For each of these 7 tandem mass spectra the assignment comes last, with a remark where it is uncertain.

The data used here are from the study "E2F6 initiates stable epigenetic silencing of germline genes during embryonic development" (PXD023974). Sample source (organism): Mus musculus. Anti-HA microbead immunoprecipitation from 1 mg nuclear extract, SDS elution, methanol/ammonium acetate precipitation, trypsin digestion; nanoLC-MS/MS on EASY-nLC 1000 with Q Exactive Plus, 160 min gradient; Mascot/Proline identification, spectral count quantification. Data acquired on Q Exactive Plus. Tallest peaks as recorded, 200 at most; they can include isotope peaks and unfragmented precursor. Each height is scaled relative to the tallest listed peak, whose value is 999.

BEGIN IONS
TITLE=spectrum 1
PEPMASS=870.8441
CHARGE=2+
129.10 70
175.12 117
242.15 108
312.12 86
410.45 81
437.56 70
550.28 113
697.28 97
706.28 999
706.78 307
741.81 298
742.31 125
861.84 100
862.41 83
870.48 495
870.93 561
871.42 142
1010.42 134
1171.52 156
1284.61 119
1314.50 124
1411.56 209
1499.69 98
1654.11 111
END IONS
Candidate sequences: unassigned

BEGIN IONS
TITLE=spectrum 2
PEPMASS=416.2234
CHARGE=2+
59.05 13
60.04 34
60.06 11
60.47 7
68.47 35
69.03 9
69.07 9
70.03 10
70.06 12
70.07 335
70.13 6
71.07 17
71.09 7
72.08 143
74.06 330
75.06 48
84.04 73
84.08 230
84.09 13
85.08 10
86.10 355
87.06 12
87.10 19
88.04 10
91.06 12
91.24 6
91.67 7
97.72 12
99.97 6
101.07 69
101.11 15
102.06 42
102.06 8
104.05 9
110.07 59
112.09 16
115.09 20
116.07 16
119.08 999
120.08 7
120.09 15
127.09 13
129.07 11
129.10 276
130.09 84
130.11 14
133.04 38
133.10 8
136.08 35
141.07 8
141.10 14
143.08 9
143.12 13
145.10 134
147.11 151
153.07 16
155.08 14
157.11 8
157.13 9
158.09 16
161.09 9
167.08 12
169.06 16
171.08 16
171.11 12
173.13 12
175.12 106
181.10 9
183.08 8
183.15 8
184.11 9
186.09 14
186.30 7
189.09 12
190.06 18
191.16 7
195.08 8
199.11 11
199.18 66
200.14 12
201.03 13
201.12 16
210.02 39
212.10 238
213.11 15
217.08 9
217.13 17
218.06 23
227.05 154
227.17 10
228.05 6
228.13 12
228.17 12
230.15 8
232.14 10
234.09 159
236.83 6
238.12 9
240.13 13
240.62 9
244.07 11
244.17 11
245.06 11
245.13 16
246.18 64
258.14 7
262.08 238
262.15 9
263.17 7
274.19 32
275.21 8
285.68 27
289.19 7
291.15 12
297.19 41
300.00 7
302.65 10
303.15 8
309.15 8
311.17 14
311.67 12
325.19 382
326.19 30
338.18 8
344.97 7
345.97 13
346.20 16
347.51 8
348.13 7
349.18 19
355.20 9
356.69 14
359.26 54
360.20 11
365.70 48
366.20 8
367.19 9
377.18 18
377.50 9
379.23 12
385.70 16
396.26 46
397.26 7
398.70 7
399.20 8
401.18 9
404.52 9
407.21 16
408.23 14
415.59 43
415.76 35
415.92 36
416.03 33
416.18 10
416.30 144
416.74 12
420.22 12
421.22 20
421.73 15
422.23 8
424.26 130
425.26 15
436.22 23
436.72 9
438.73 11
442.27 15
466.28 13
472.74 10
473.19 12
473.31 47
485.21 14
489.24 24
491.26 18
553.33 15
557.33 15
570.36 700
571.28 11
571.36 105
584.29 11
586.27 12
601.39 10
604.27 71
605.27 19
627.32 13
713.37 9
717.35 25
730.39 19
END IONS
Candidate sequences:
* TC[Carbamidomethyl]PNIVK (0.99)
Bonds covered: 6 of 6
Fragment ions: y5 (570.36) | int. PNI (325.19) | imm(L/I) (86.10) | imm(P) (70.07) | a1 (74.06) | y1-H2O (129.10) | b2 (262.08) | int. PN (212.10) | imm(K-NH3) (84.08) | a2 (234.09) | y1 (147.11) | imm(V) (72.08) | int. PNIV (424.26) | y5 M+1 (571.36) | y1-NH3 (130.09) | y2 (246.18) | y3 (359.26) | y6 2+ (365.70) | y4 (473.31) | imm(C(cam)) (133.04) | int. PNI M+1 (326.19) | y5 2+ (285.68) | imm(L/I) M+1 (87.10) | y6 (730.39) | imm(P) M+1 (71.07) | precursor-H2O 2+ (407.21) | int. PN M+1 (213.11) | int. PNIV M+1 (425.26) | imm(K) (101.11) | y5-NH3 (553.33) | y1-H2O M+1 (130.11) | int. C[Carbamidomethyl]PNI (485.21) | b4 (473.19) | int. NI-CO (200.14) | y2-H2O (228.17) | int. NI (228.13) | b5 (586.27) | imm(N) (87.06) | b2-H2O (244.07) | imm(K-NH3) M+1 (85.08) | y6-NH3 (713.37) | int. PN-CO (184.11) | y6 2+ M+1 (366.20)

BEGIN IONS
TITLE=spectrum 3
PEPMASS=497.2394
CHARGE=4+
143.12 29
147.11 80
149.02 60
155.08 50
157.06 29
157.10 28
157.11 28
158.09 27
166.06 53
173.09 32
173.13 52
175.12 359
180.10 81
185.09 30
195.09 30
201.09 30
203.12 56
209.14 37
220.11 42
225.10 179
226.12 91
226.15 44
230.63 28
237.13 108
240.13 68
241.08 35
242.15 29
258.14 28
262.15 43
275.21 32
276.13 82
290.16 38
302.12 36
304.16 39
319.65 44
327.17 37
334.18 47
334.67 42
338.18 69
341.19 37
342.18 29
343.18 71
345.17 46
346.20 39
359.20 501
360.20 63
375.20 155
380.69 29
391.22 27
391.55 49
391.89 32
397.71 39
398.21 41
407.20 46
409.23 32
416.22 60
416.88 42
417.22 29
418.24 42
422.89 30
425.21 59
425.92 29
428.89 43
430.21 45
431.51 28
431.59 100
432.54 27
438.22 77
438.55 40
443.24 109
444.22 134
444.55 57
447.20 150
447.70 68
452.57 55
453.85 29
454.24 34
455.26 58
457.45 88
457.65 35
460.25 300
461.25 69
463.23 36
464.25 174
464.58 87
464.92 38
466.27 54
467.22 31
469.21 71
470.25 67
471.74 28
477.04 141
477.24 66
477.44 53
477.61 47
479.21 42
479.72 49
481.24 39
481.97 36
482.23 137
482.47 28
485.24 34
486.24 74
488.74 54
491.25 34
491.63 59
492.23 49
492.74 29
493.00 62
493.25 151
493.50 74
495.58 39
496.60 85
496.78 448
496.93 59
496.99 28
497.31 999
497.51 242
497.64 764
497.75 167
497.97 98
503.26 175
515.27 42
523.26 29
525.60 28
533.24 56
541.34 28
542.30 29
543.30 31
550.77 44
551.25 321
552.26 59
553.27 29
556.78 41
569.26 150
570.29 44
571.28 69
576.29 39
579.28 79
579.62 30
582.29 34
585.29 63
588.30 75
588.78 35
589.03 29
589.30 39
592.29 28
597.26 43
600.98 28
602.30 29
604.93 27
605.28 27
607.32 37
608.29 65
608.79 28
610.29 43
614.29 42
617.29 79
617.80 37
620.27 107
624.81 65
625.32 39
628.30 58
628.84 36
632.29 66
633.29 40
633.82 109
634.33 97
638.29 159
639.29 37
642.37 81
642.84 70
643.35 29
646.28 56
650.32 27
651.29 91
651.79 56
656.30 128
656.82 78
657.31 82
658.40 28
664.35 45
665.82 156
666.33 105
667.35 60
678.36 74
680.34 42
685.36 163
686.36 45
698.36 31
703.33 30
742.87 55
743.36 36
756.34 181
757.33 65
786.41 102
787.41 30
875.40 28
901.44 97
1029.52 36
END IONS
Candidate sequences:
* HSLSGSSPGM[Oxidation]KDTPQTPSR (0.99)
Bonds covered: 17 of 18
Fragment ions: y3 (359.20) | y1 (175.12) | b6-H2O (551.25) | y4 (460.25) | b2 (225.10) | y6 (685.36) | b7-H2O (638.29) | y12 2+ (665.82) | b6 (569.26) | b5 (482.23) | y12 3+ (444.22) | b7 (656.30) | y12-CH4SO 2+ (633.82) | y12 2+ M+1 (666.33) | y7 (786.41) | y12-CH4SO 2+ M+1 (634.33) | y8 (901.44) | b13 2+ (651.29) | int. PQ (226.12) | y12-NH3 2+ (657.31) | b6-H2O 2+ (276.13) | y3 2+ (180.10) | y11 2+ (617.29) | y12-H2O 2+ (656.82) | y5 (588.30) | y6 2+ (343.18) | b3 (338.18) | y5-NH3 (571.28) | y4 M+1 (461.25) | int. LSG-H2O (240.13) | y11-H2O 2+ (608.29) | y11-CH4SO 2+ (585.29) | y3 M+1 (360.20) | y6-H2O (667.35) | b4 (425.21) | b6-H2O M+1 (552.26) | a7 (628.30) | y12 3+ M+1 (444.55) | int. PGM[Oxidation]KDT (646.28) | b13 2+ M+1 (651.79) | int. PG (155.08) | b10 2+ M+1 (479.72) | y6-H2O 2+ (334.18) | int. KDT (345.17) | b4-H2O (407.20) | int. PGM[Oxidation]K (430.21) | y6 M+1 (686.36) | b7-H2O 2+ (319.65) | y5-H2O (570.29) | y2 (262.15) | y6-NH3 2+ (334.67) | b10 2+ (479.21) | y9 2+ (515.27) | y10-CH4SO 2+ (556.78) | precursor-CH4SO 4+ (481.24) | y5 M+1 (589.30) | b7-H2O M+1 (639.29) | y3-H2O (341.19) | int. TPQ (327.17) | y11 2+ M+1 (617.80) | y9 (1029.52) | int. PGM[Oxidation] (302.12) | y10 2+ (588.78) | a5 (454.24) | int. SP (185.09) | y7 M+1 (787.41) | y3-NH3 (342.18) | b6-H2O M+2 (553.27) | precursor-H2O 4+ (492.74) | int. SP-CO (157.10) | y4 2+ (230.63) | y11-H2O 2+ M+1 (608.79) | y1-H2O (157.11) | int. LSG (258.14) | y1-NH3 (158.09)

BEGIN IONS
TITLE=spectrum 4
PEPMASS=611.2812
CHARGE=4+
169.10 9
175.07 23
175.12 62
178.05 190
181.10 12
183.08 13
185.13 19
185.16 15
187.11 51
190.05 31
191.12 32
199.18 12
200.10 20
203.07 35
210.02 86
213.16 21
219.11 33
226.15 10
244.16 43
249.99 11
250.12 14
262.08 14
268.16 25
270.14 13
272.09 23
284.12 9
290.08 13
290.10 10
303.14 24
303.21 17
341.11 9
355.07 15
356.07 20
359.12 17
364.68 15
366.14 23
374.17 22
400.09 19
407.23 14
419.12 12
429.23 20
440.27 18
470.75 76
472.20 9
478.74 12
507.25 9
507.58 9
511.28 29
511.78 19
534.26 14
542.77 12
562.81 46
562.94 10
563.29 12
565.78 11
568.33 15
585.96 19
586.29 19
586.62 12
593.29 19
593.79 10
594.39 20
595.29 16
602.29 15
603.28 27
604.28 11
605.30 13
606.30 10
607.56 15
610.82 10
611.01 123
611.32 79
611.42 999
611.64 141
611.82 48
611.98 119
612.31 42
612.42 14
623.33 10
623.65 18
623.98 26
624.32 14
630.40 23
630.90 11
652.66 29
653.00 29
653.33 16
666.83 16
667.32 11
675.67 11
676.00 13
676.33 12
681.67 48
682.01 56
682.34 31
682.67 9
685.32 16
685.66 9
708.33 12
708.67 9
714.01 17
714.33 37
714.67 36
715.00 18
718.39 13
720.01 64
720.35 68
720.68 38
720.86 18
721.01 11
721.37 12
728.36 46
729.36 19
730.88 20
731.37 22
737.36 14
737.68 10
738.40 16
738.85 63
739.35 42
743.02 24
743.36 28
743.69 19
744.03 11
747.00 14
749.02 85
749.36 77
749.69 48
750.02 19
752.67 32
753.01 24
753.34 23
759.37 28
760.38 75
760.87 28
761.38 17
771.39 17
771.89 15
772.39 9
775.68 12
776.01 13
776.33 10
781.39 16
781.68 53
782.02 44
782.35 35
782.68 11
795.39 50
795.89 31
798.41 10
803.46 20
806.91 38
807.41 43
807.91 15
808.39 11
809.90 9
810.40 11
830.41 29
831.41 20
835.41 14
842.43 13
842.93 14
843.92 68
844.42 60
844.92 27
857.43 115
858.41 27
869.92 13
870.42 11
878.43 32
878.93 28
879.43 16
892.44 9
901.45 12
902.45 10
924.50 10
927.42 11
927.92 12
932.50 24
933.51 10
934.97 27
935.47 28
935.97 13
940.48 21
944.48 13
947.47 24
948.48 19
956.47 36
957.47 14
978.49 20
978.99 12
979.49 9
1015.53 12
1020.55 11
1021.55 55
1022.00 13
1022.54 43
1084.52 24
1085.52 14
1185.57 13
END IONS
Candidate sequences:
* VSDSSLS[Phospho]PEKFTQVEC[Carbamidomethyl]QHKR (0.98)
Bonds covered: 17 of 19
Fragment ions: y13 2+ (843.92) | y1 (175.12) | y13 2+ M+1 (844.42) | y19 3+ (781.68) | b2 (187.11) | y12 2+ (795.39) | y5 (728.36) | y19 3+ M+1 (782.02) | y17 3+ (714.33) | y17 3+ M+1 (714.67) | y7 (956.47) | y19 3+ M+2 (782.35) | y18 3+ (752.67) | y14-H3PO4 2+ (878.43) | y12 2+ M+1 (795.89) | y15-H3PO4 2+ M+1 (935.47) | y14-H3PO4 2+ M+1 (878.93) | y13 2+ M+2 (844.92) | y15-H3PO4 2+ (934.97) | y8 (1084.52) | y18 3+ M+1 (753.01) | int. SDS-H2O (272.09) | y18 3+ M+2 (753.34) | int. PEKFTQ (731.37) | y11 2+ (730.88) | y16-H3PO4 2+ (978.49) | y5 M+1 (729.36) | y9 2+ (593.29) | y17 3+ M+2 (715.00) | y3 (440.27) | y2 (303.21) | y10 2+ (666.83) | y14-H3PO4 2+ M+2 (879.43) | y16 3+ (685.32) | y5 2+ (364.68) | y4 (568.33) | y7 M+1 (957.47) | y8 M+1 (1085.52) | y13-NH3 2+ (835.41) | y8-NH3 2+ (534.26) | y17-H3PO4 2+ (1022.00) | y9 (1185.57) | y15-H3PO4 2+ M+2 (935.97) | y16-H3PO4 2+ M+1 (978.99) | y8 2+ (542.77) | y7 2+ (478.74) | y14 2+ M+1 (927.92) | y19 3+ M+3 (782.68) | y14 2+ (927.42) | y10 2+ M+1 (667.32) | int. SDS (290.10) | y9 2+ M+1 (593.79) | y13 3+ (562.94) | y16-H3PO4 2+ M+2 (979.49) | y16 3+ M+1 (685.66) | b2-H2O (169.10) | b3-H2O (284.12)

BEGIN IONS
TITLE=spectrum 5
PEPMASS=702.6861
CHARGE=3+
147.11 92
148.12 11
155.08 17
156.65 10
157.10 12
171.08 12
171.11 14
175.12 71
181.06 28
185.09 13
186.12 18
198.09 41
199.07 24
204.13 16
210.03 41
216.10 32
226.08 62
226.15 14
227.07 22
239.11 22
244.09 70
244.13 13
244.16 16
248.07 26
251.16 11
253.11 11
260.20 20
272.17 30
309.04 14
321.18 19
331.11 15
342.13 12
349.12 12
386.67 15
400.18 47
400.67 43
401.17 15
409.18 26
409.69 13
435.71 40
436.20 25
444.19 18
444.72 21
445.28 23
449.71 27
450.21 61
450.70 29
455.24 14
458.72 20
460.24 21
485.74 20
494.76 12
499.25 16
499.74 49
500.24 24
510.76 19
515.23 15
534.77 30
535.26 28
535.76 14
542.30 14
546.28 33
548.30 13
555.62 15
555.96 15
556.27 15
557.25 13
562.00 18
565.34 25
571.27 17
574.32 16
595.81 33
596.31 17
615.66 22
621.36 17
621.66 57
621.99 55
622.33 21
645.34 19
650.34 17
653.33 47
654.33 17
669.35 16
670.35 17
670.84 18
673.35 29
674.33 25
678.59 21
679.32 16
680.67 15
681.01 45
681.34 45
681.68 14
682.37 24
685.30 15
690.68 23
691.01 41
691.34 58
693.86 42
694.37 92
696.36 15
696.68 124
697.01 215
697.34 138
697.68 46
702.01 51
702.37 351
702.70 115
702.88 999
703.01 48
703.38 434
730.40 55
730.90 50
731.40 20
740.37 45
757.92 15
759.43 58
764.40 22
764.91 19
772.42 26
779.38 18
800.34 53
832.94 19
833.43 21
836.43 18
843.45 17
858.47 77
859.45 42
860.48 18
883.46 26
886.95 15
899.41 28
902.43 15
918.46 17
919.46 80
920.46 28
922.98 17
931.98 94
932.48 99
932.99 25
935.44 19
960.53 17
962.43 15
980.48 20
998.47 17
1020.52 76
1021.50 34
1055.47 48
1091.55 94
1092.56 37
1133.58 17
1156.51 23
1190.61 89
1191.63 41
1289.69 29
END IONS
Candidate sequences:
* QDPTHTHVVATC[Carbamidomethyl]GKENALK (0.99)
Bonds covered: 14 of 18
Fragment ions: precursor-NH3 3+ (697.01) | precursor-NH3 3+ M+1 (697.34) | precursor-H2O 3+ (696.68) | y17 2+ M+1 (932.48) | y10 (1091.55) | y17 2+ (931.98) | y1 (147.11) | y11 (1190.61) | y8 (919.46) | y9 (1020.52) | b2 (244.09) | b2-H2O (226.08) | b8-NH3 2+ (450.21) | y7 (759.43) | y17 3+ (621.66) | y17 3+ M+1 (621.99) | b7-NH3 (800.34) | b9-NH3 2+ (499.74) | b7-H2O 2+ (400.18) | precursor-NH3 3+ M+2 (697.68) | b7-NH3 2+ (400.67) | y11 M+1 (1191.63) | y10 M+1 (1092.56) | y9 M+1 (1021.50) | y11 2+ (595.81) | y10 2+ (546.28) | a2 (216.10) | b10-H2O 2+ (534.77) | b8-NH3 2+ M+1 (450.70) | y12 (1289.69) | int. PTHTHV (673.35) | b8-NH3 (899.41) | y8 M+1 (920.46) | b10-NH3 2+ (535.26) | b8-H2O 2+ (449.71) | b7 2+ (409.18) | y16 2+ (883.46) | y17 2+ M+2 (932.99) | b9-NH3 2+ M+1 (500.24) | y4 (445.28) | b2-NH3 (227.07) | int. TH (239.11) | y14 2+ (764.40) | y17 3+ M+2 (622.33) | y15 2+ M+1 (833.43) | y8 2+ (460.24) | b8 2+ (458.72) | b18 2+ (980.48) | y2 (260.20) | y15 2+ (832.94) | y14 2+ M+1 (764.91) | y9 2+ (510.76) | int. GK (186.12) | y17-H2O 2+ (922.98) | b9-NH3 (998.47) | y11 2+ M+1 (596.31) | b9-H2O 2+ (499.25) | y5 (574.32) | y8-NH3 (902.43) | b7-NH3 2+ M+1 (401.17) | b10-NH3 2+ M+1 (535.76) | int. VA (171.11) | b7 2+ M+1 (409.69) | y1 M+1 (148.12)

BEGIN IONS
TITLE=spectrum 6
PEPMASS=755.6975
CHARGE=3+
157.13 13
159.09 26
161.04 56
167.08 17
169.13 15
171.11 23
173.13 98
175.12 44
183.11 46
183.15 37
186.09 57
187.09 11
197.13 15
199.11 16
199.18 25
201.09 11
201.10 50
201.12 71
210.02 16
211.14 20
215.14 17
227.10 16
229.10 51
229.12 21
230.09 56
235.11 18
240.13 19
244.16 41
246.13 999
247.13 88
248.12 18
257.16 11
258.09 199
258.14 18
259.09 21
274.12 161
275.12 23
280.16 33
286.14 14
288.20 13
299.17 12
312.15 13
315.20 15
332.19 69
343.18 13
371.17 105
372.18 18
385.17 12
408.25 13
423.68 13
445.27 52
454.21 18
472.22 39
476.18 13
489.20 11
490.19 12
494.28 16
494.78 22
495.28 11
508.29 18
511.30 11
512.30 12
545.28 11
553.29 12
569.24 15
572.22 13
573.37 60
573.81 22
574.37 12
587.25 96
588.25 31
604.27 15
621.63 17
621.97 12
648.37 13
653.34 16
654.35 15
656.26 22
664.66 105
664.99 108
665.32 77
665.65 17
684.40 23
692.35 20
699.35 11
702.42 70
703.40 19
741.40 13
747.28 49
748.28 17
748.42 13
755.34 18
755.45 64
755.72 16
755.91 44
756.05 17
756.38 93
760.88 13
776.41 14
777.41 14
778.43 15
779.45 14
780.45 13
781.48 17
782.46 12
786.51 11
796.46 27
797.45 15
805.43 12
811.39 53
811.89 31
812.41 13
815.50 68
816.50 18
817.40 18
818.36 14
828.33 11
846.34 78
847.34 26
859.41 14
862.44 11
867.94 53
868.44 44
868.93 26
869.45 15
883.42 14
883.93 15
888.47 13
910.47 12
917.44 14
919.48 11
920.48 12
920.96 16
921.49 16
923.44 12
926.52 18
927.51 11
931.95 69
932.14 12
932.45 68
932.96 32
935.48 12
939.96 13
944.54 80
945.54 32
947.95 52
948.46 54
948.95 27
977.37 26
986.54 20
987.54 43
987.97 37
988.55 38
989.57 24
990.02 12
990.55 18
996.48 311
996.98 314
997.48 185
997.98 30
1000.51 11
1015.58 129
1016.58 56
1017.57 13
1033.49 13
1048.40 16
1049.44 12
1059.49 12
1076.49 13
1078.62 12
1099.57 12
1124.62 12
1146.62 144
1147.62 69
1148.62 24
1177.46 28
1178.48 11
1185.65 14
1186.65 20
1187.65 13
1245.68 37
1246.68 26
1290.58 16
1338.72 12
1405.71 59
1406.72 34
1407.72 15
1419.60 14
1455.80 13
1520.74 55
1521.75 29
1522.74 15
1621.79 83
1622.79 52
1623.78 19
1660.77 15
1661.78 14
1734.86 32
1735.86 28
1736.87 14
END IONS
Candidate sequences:
* C[Carbamidomethyl]IPC[Carbamidomethyl]ITDC[Carbamidomethyl]VMAEIEKLGQK (0.99)
Bonds covered: 15 of 18
Fragment ions: a2 (246.13) | y17 2+ M+1 (996.98) | y17 2+ (996.48) | int. PC[Carbamidomethyl] (258.09) | y17 2+ M+2 (997.48) | b2 (274.12) | y10 (1146.62) | y9 (1015.58) | y17 3+ M+1 (664.99) | b3 (371.17) | y17 3+ (664.66) | int. PC[Carbamidomethyl]ITD (587.25) | a2 M+1 (247.13) | y14 (1621.79) | y8 (944.54) | y17 3+ M+2 (665.32) | y6 (702.42) | y10 M+1 (1147.62) | y3 (332.19) | y7 (815.50) | y5 (573.37) | y12 (1405.71) | int. GQ (186.09) | int. PC[Carbamidomethyl]-CO (230.09) | y9 M+1 (1016.58) | y13 (1520.74) | y16 2+ M+1 (948.46) | y15 2+ (867.94) | y14 2+ (811.39) | y16 2+ (947.95) | y4 (445.27) | y14 M+1 (1622.79) | int. PC[Carbamidomethyl]ITDC[Carbamidomethyl] (747.28) | y15 2+ M+1 (868.44) | int. PC[Carbamidomethyl]IT (472.22) | int. IP-CO (183.15) | y17-NH3 2+ (987.97) | y11 (1245.68) | y12 M+1 (1406.72) | y8 M+1 (945.54) | y15 (1734.86) | y14 2+ M+1 (811.89) | int. PC[Carbamidomethyl]ITD M+1 (588.25) | y17 2+ M+3 (997.98) | y13 M+1 (1521.75) | y15 M+1 (1735.86) | y16 2+ M+2 (948.95) | y15 2+ M+2 (868.93) | y11 M+1 (1246.68) | y10 M+2 (1148.62) | b2 M+1 (275.12) | y6-H2O (684.40) | int. LG (171.11) | y10 2+ (573.81) | int. PC[Carbamidomethyl] M+1 (259.09) | int. IP (211.14) | y14 M+2 (1623.78) | y2-NH3 (258.14) | y9 2+ (508.29) | y7 M+1 (816.50) | y8-H2O (926.52) | int. EIE (372.18) | int. IT (215.14) | int. PC[Carbamidomethyl]ITDC[Carbamidomethyl] M+1 (748.28) | y17 3+ M+3 (665.65) | y12 M+2 (1407.72) | y13 M+2 (1522.74) | int. IT-H2O (197.13) | y15 M+2 (1736.87) | y15-NH3 2+ (859.41) | y13 2+ (760.88) | y7 2+ (408.25) | int. TDC[Carbamidomethyl]V (476.18) | a3 (343.18) | y9 M+2 (1017.57) | int. C[Carbamidomethyl]ITD (490.19) | y5 M+1 (574.37) | int. LGQ (299.17) | y8-NH3 (927.51) | int. GQ M+1 (187.09) | int. AE (201.09) | y2-H2O (257.16)

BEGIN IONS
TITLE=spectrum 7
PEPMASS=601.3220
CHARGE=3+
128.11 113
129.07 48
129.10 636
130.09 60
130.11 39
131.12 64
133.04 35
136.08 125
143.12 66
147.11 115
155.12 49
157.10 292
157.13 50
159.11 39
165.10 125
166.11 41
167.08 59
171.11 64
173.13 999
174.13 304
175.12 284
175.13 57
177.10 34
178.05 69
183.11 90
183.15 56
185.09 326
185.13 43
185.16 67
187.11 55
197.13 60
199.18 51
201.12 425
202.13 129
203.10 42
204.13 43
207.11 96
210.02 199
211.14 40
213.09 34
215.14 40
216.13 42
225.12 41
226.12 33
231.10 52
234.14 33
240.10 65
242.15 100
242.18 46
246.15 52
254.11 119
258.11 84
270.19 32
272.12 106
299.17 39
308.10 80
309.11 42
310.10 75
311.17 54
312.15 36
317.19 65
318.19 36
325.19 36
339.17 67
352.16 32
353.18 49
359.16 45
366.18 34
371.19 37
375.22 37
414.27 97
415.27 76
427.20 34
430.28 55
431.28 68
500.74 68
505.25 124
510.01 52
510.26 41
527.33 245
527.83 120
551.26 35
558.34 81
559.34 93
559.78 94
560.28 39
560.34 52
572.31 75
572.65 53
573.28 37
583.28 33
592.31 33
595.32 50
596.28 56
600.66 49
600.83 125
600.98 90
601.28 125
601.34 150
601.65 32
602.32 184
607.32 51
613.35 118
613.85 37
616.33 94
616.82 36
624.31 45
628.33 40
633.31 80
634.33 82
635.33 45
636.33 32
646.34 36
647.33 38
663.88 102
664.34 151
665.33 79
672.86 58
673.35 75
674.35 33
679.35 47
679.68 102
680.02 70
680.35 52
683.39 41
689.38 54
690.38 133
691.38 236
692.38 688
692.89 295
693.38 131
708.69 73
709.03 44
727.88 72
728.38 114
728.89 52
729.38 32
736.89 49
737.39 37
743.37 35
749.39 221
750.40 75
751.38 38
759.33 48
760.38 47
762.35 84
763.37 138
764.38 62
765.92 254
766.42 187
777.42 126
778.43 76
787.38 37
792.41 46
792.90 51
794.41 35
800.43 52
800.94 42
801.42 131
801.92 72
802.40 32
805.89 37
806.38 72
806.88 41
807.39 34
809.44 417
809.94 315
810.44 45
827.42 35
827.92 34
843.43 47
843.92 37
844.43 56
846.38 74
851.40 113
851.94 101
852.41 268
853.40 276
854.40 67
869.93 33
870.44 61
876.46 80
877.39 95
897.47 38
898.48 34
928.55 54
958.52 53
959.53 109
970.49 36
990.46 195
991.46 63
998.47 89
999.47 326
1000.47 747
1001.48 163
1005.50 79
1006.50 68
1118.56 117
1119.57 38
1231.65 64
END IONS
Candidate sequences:
* VTEQLLKLDEQGLC[Carbamidomethyl]R (0.99)
Bonds covered: 11 of 14
Fragment ions: a2 (173.13) | b2 (201.12) | a2 M+1 (174.13) | y1 (175.12) | y8 (990.46) | y13 2+ (801.42) | b2 M+1 (202.13) | y9 (1118.56) | y12-NH3 2+ (728.38) | y14 2+ (851.94) | y7 (877.39) | y9 2+ (559.78) | y10 2+ (616.33) | b2-H2O (183.11) | y6 (762.35) | y5 (633.31) | y11 2+ M+1 (673.35) | y13 2+ M+1 (801.92) | y10 (1231.65) | y8 M+1 (991.46) | y11 2+ (672.86) | a2 M+2 (175.13) | y14-NH3 2+ M+2 (844.43) | y12-NH3 2+ M+1 (728.89) | y10-H2O 2+ (607.32) | y13-NH3 2+ (792.90) | precursor-H2O 3+ (595.32) | int. EQL-H2O (353.18) | y12 2+ (736.89) | y14-NH3 2+ (843.43) | y13-H2O 2+ (792.41) | int. TEQ (359.16) | int. QGL (299.17) | y9 2+ M+1 (560.28) | y9 M+1 (1119.57) | y14-NH3 2+ M+1 (843.92) | y12 2+ M+1 (737.39) | int. EQL (371.19) | y10 2+ M+1 (616.82) | b3-H2O (312.15) | imm(C(cam)) (133.04) | y12-NH3 2+ M+2 (729.38)